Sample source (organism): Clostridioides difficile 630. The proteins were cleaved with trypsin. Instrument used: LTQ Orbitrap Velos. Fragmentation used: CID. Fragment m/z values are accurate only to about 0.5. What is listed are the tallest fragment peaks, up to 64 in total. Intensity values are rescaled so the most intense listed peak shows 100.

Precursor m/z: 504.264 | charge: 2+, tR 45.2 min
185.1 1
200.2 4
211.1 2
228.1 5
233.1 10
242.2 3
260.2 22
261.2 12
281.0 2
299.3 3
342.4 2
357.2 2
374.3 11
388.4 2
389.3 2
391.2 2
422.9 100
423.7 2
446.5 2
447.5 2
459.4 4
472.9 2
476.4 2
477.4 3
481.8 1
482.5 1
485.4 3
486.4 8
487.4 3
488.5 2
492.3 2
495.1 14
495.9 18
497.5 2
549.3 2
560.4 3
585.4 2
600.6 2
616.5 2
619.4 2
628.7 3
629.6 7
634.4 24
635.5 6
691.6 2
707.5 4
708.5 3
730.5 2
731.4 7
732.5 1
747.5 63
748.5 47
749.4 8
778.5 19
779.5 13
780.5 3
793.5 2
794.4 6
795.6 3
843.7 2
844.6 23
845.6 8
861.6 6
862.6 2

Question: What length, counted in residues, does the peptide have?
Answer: 8 residues long.

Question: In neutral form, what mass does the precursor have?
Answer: 1006.513 Da, from (m/z − 1.00728) × 2.

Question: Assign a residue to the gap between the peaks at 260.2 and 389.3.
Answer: Here the gap is 129.1, a match for glutamate (E) with its residue mass of 129.0.

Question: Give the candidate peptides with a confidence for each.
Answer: {"YPLMNEIK": "99%"}

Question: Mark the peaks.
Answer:
a(2) 233.1
y(2)-H2O 242.2
y(2) 260.2
b(3) 374.3
y(3) 389.3
y(7)^2 422.9
a(4) 477.4
y(4)-H2O 485.4
y(4)-NH3 486.4
b(5) 619.4
y(5) 634.4
y(5) 13C 635.5
b(6)-NH3 731.4
b(6)-NH3 13C 732.5
y(6) 747.5
y(7) 844.6
y(7) 13C 845.6
b(7) 861.6
b(7) 13C 862.6

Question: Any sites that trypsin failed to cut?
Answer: No.

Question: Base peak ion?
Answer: The identity of the m/z 422.9 peak is y(7)^2: the last 7 residues (PLMNEIK), charge 2+.

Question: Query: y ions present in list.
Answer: y2, y3, y5, y6 and y7.